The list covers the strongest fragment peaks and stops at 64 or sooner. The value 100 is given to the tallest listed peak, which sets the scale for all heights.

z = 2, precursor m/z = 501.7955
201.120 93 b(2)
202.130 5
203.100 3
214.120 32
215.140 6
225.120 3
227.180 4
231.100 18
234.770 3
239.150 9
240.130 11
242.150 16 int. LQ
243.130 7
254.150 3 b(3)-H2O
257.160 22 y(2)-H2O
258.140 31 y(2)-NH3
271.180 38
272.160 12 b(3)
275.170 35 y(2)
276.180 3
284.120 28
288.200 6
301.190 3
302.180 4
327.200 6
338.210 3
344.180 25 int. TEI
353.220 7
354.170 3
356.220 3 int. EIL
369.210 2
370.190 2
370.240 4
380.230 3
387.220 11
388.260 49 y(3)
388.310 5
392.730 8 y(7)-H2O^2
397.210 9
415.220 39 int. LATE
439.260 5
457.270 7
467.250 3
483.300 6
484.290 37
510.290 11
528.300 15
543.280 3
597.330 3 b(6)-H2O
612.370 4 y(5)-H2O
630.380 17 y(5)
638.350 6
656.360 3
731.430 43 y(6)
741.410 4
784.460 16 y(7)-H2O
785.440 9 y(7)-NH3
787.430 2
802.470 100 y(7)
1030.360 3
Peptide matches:
* SLATEILQK - 0.99
Modifications: none; Molecular formula: C44H79N11O15; Share of listed intensity explained: 61%; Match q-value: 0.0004; Species: Rattus norvegicus; Observed mass: 1001.576 Da; Cleavage: one end was not made by the enzyme

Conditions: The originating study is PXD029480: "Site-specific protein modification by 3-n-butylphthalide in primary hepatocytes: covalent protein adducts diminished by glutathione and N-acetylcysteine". The sample analysed here came from Rattus norvegicus. Digest: trypsin. Instrument of acquisition: Q Exactive HF-X.